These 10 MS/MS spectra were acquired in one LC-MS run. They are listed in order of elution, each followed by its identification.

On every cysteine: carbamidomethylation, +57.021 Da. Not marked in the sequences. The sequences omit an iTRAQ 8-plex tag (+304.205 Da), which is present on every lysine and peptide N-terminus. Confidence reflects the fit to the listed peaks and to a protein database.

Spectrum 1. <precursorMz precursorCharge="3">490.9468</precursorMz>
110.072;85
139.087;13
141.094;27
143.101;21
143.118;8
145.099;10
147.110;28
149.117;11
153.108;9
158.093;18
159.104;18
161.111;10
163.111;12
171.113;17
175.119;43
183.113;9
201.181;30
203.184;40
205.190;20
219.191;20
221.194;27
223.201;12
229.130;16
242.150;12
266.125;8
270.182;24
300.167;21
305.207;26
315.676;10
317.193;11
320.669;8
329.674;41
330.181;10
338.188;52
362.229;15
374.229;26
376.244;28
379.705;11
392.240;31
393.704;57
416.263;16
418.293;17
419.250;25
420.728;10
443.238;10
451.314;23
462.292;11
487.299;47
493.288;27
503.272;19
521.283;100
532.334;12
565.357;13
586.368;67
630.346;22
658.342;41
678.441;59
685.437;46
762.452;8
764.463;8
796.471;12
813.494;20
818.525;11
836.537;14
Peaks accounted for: 175.119 is y1 +R; 317.193 is y3 +AA; 416.263 is y4 +V; 487.299 is y5 +A; 586.368 is y6 +V; 685.437 is y7 +V; 813.494 is y8 +Q; 392.240 is b1 +S; 521.283 is b2 +E; 658.342 is b3 +H; 329.674 is b3^2; 393.704 is b4^2 +Q; 443.238 is b5^2 +V; 158.093 is y1-17; 229.130 is y2-17; 300.167 is y3-17; 796.471 is y8-17; 503.272 is b2-18; 320.669 is b3-18^2; 493.288 is a2; 630.346 is a3; 143.118 is internal VA-28; 171.113 is internal VA; 242.150 is internal AVA; 266.125 is internal HQ; 270.182 is internal VVA; 110.072 is immonium H
Candidate: SEHQVVAVAAR (0.99)
Formula: C56[13C]7H107N20[15N]O19 | Calculated mass: 1469.8257 Da | Share of listed intensity explained: 54% | Measured neutral mass: 1469.819 Da

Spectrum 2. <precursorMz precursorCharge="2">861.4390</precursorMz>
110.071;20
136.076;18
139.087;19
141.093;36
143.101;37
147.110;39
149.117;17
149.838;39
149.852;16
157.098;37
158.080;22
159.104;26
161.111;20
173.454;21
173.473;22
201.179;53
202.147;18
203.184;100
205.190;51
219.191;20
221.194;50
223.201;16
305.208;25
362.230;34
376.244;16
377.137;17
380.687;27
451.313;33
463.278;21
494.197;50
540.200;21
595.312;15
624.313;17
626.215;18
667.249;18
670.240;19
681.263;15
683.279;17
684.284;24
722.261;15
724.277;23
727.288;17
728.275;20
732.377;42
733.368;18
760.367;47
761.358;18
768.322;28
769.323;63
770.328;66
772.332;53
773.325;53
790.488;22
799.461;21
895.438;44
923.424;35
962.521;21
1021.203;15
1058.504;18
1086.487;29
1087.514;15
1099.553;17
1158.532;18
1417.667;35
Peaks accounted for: 451.313 is y1 +K; 799.461 is y4 +YAN; 962.521 is y5 +Y; 362.230 is b1 +G; 463.278 is b2 +T; 760.367 is b4 +CH; 380.687 is b4^2; 923.424 is b5 +Y; 1086.487 is b6 +Y; 595.312 is a3; 895.438 is a5; 110.071 is immonium H; 136.076 is immonium Y; 305.208 is tag ion
Candidate: GTCHYYANK (0.99)
Formula: C62[13C]14H116N20[15N]2O21S | Calculated mass: 1720.8816 Da | Share of listed intensity explained: 21% | Measured neutral mass: 1720.863 Da

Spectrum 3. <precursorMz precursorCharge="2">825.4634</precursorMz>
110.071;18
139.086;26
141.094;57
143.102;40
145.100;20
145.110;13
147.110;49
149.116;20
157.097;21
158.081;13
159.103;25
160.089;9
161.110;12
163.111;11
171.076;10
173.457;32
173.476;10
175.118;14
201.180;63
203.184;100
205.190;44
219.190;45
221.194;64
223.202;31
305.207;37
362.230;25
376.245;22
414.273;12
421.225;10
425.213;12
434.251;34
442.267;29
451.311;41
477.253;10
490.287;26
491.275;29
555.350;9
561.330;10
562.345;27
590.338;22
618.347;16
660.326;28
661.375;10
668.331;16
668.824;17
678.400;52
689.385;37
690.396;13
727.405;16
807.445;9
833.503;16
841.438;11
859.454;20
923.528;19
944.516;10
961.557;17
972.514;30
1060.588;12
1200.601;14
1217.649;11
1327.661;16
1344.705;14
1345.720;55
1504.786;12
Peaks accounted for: 451.311 is y1 +K; 923.528 is y6; 1060.588 is y7 +H; 434.251 is b1 +E; 491.275 is b2 +G; 590.338 is b3 +V; 727.405 is b4 +H; 841.438 is b6 +GG; 421.225 is b6^2; 562.345 is a3; 110.071 is immonium H
Candidate: EGVHGGMINK (0.99)
Formula: C57[13C]14H120N20[15N]2O20S | Calculated mass: 1648.9180 Da | Share of listed intensity explained: 15% | Measured neutral mass: 1648.912 Da

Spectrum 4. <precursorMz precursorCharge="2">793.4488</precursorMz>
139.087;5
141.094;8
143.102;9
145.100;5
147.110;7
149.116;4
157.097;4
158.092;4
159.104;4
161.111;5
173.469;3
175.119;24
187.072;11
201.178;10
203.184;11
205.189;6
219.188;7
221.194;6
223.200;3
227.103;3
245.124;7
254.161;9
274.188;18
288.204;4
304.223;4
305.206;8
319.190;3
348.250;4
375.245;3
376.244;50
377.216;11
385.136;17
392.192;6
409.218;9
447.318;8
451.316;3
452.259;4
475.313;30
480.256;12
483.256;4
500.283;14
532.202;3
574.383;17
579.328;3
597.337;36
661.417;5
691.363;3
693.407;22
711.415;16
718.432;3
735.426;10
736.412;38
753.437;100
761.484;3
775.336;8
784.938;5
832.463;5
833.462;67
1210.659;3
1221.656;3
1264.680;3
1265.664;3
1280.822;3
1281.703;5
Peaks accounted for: 175.119 is y1 +R; 274.188 is y2 +V; 500.283 is y4 +PE; 753.437 is y6 +PR; 377.216 is y6^2; 1210.659 is y11; 376.244 is b1 +A; 475.313 is b2 +V; 574.383 is b3 +V; 661.417 is b4 +S; 718.432 is b5 +G; 833.462 is b6 +D; 158.092 is y1-17; 483.256 is y4-17; 735.426 is y6-18; 736.412 is y6-17; 348.250 is a1; 447.318 is a2; 784.938 is precursor-17^2; 227.103 is internal PE; 254.161 is internal PR; 480.256 is internal PRPE
Candidate: AVVSGDPRPEVR (0.99)
Formula: C61[13C]7H116N21[15N]O21 | Calculated mass: 1584.8891 Da | Share of listed intensity explained: 60% | Measured neutral mass: 1584.883 Da

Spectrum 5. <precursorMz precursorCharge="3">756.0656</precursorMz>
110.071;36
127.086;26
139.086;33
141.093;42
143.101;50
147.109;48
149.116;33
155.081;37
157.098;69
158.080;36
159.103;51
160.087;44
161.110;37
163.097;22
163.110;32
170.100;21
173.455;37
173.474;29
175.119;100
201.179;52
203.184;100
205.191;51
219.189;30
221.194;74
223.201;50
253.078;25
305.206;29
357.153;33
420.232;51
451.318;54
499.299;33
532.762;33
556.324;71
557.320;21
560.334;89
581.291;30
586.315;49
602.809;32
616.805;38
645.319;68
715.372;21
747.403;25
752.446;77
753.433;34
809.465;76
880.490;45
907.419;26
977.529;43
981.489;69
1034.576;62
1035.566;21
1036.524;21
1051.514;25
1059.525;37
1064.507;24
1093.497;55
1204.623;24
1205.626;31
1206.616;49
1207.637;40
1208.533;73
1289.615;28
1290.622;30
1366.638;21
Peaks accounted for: 175.119 is y1 +R; 499.299 is y5; 556.324 is y6 +G; 752.446 is y8 +PV; 809.465 is y9 +G; 880.490 is y10 +A; 977.529 is y11 +P; 1034.576 is y12 +G; 1064.507 is b8; 532.762 is b8^2; 581.291 is b9^2 +P; 616.805 is b10^2 +A; 1289.615 is b11 +G; 645.319 is b11^2; 1036.524 is a8; 1290.622 is b11 M+1
Candidate: SGDRGETGPAGPAGPVGPVGAR (0.90)
Formula: C88[13C]7H156N31[15N]O32 | Calculated mass: 2265.1769 Da | Share of listed intensity explained: 28% | From protein: Alpha1 chain of type I collagen (COL1A1, A0A1S7J210) | Measured neutral mass: 2265.175 Da

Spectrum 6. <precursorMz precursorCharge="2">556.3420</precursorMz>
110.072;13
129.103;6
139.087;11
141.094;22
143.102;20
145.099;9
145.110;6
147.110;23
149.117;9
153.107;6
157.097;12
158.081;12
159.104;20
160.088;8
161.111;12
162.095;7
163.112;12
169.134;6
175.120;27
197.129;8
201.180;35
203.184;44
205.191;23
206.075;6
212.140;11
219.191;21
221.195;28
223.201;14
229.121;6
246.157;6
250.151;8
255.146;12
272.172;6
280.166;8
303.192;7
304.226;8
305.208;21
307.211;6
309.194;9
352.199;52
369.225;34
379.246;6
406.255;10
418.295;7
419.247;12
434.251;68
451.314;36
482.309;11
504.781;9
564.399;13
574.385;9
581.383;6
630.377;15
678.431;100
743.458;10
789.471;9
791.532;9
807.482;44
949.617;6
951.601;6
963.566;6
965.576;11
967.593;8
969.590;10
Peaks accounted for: 175.120 is y1 +R; 272.172 is y2 +P; 369.225 is y3 +P; 482.309 is y4 +L; 581.383 is y5 +V; 678.431 is y6 +P; 630.377 is b3 +EPV; 743.458 is b4 +L; 255.146 is y2-17; 352.199 is y3-17
Candidate: EPVLPPR (0.99)
Formula: C44[13C]7H86N13[15N]O13 | Calculated mass: 1110.6704 Da | Share of listed intensity explained: 26% | Measured neutral mass: 1110.669 Da

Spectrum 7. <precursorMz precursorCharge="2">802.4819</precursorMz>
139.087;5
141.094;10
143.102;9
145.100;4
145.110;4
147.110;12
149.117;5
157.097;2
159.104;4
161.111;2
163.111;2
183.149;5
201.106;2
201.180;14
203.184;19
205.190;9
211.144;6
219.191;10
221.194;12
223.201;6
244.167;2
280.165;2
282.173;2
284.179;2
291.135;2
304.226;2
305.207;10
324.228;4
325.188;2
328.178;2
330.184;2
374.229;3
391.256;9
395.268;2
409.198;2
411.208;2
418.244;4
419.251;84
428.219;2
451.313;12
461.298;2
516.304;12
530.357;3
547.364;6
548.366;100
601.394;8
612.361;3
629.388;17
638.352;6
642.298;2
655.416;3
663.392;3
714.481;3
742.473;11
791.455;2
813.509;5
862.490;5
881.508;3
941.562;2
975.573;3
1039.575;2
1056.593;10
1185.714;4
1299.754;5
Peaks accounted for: 451.313 is y1 +K; 548.366 is y2 +P; 663.392 is y3 +D; 791.455 is y4 +Q; 862.490 is y5 +A; 975.573 is y6 +I; 1185.714 is y8 +PI; 419.251 is b1 +N; 516.304 is b2 +P; 629.388 is b3 +I; 742.473 is b4 +I; 813.509 is b5 +A; 941.562 is b6 +Q; 1056.593 is b7 +D; 530.357 is y2-18; 612.361 is b3-17; 1039.575 is b7-17; 391.256 is a1; 601.394 is a3; 714.481 is a4; 183.149 is internal PI-28; 211.144 is internal PI; 324.228 is internal PII
Candidate: NPIIAQDPK (0.99)
Formula: C58[13C]14H122N18[15N]2O20 | Calculated mass: 1602.9555 Da | Share of listed intensity explained: 61% | Measured neutral mass: 1602.949 Da

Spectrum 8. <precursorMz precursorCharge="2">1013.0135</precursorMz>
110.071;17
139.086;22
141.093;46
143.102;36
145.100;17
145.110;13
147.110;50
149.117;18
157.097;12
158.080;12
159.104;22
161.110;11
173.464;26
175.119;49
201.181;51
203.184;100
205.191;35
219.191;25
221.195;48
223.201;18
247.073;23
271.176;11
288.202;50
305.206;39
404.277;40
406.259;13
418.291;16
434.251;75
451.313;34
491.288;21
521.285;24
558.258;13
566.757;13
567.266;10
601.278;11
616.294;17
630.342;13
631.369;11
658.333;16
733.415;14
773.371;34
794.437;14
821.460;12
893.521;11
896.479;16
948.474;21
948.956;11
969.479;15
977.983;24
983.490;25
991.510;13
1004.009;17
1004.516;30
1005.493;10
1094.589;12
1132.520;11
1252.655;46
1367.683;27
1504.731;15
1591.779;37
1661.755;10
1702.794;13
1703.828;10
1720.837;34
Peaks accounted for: 175.119 is y1 +R; 288.202 is y2 +L; 631.369 is y5 +TLE; 794.437 is y6 +Y; 893.521 is y7 +V; 1094.589 is y9 +SN; 1252.655 is y11 +SA; 1367.683 is y12 +D; 1504.731 is y13 +H; 1591.779 is y14 +S; 434.251 is b1 +E; 521.285 is b2 +S; 773.371 is b4 +HD; 1132.520 is b8; 566.757 is b8^2; 616.294 is b9^2 +V; 271.176 is y2-17; 558.258 is b8-17^2; 406.259 is a1; 630.342 is a3; 1004.009 is precursor-18^2; 1004.516 is precursor-17^2; 110.071 is immonium H
Candidate: ESHDSASNVYTLELR (0.99)
Formula: C79[13C]7H137N24[15N]O31 | Calculated mass: 2024.0118 Da | Share of listed intensity explained: 36% | Measured neutral mass: 2024.012 Da

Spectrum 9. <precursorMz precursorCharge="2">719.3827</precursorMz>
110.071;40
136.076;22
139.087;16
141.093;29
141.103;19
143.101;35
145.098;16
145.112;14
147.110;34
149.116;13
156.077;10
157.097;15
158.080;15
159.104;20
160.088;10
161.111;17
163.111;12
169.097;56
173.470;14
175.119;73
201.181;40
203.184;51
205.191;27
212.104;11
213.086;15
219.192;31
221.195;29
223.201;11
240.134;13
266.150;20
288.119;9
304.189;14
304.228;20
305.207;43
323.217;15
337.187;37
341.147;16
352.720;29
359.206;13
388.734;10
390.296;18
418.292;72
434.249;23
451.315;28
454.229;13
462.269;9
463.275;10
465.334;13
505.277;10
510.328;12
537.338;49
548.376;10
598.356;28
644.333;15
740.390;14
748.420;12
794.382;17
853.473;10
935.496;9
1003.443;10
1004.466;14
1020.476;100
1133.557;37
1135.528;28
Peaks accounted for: 175.119 is y1 +R; 794.382 is y6; 1020.476 is y8 +PE; 418.292 is b1 +L; 1003.443 is y8-17; 390.296 is a1; 341.147 is internal PEN; 454.229 is internal PENL; 136.076 is immonium Y
Candidate: LPENLYNDR (0.90)
Formula: C56[13C]7H100N17[15N]O20 | Calculated mass: 1436.7566 Da | Share of listed intensity explained: 23% | From protein: Cytochrome b-c1 complex subunit 7 (UQCRB, A0A4X1U2M7) | Measured neutral mass: 1436.751 Da

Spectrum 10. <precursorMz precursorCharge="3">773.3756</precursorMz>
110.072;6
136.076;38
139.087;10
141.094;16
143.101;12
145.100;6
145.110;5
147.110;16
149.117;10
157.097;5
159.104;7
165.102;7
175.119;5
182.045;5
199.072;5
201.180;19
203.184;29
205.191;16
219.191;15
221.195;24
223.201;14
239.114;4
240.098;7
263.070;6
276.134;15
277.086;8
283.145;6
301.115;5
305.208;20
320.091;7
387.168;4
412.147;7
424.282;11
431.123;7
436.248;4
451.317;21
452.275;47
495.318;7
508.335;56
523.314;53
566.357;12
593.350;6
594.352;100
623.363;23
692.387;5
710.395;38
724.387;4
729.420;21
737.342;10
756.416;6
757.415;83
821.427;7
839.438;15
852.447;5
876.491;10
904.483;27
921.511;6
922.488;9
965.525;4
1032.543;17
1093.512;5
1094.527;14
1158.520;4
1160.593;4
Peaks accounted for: 451.317 is y1 +K; 508.335 is y2 +G; 452.275 is b1 +F; 523.314 is b2 +A; 594.352 is b3 +A; 757.415 is b4 +Y; 904.483 is b5 +F; 1032.543 is b6 +Q; 1160.593 is b7 +Q; 692.387 is y4-17; 821.427 is y5-17; 424.282 is a1; 495.318 is a2; 566.357 is a3; 729.420 is a4; 876.491 is a5; 263.070 is internal DM(+15.99); 276.134 is internal FQ; 277.086 is internal M(+15.99)E; 320.091 is internal GDM(+15.99); 136.076 is immonium Y
Candidate: FAAYFQQGDM(+15.99)ESNGK picked at isotope +1 (0.85)
Formula: C88[13C]14H153N25[15N]2O32S | Calculated mass: 2316.1306 Da | Share of listed intensity explained: 56% | Measured neutral mass: 2317.105 Da (M+1 peak)

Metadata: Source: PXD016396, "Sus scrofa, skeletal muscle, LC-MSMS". Sample source (organism): Sus scrofa domesticus. Muscle lysed in SDS/urea buffer with PMSF, reduced with TCEP, alkylated with iodoacetamide, trypsin digested, iTRAQ 8-plex labelled, pooled and fractionated; nano-LC-MS/MS on an Orbitrap instrument. The sample: run type: fraction series; strain: Duroc x Landrace x Large White crossbred; material: longissimus dorsi skeletal muscle; multiplexed diets: control (1.31% lysine), lysine deficiency (0.83% lysine), lysine rescue, pooled reference; fraction: 12. Digestion of the proteins employed trypsin. Fragment spectra were generated by HCD and measured on Orbitrap Fusion.